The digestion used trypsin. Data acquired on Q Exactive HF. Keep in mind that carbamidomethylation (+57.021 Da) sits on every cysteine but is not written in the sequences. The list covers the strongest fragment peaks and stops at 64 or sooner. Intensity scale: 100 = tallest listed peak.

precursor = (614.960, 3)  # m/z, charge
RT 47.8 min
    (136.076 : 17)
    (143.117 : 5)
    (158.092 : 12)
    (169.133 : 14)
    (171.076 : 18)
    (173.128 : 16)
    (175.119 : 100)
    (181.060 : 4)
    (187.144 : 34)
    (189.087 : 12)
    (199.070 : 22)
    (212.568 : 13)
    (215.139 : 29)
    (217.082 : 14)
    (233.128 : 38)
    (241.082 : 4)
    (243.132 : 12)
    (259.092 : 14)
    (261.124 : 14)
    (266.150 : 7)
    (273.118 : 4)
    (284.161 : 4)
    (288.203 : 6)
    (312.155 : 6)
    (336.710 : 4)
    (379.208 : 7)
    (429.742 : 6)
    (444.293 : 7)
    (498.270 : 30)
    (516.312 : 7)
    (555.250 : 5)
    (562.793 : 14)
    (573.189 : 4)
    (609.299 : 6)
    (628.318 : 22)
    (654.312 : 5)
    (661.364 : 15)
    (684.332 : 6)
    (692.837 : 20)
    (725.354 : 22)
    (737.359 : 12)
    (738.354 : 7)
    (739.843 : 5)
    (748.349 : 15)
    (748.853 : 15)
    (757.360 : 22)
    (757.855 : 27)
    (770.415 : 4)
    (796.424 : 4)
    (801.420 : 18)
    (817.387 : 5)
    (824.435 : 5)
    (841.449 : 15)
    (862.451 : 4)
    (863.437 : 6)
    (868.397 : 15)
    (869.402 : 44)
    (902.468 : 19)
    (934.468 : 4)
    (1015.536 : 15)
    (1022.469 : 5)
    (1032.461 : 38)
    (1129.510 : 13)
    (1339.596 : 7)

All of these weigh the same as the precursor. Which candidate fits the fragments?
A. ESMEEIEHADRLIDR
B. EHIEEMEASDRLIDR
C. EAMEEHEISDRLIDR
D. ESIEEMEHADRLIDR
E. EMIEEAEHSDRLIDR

Answer: D

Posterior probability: 99%
Labelled peaks: 175.119: y1 +R | 516.312: y4 +LID | 336.710: y5++ +R | 429.742: y7++ +AD | 498.270: y8++ +H | 562.793: y9++ +E | 628.318: y10++ +M | 692.837: y11++ +E | 757.360: y12++ +E | 217.082: b2 +ES | 158.092: y1-NH3 | 273.118: y2-NH3 | 770.415: y6-NH3 | 841.449: y7-NH3 | 684.332: y11-NH3++ | 748.349: y12-H2O++ | 748.853: y12-NH3++ | 199.070: b2-H2O | 312.155: b3-H2O | 189.087: a2 | 757.855: y12++ isotope
Looks chimeric with: VPYMQTEGFR/2 at m/z 614.30, with 379.208: y3 | 609.299: y5 | 737.359: y6 | 868.397: y7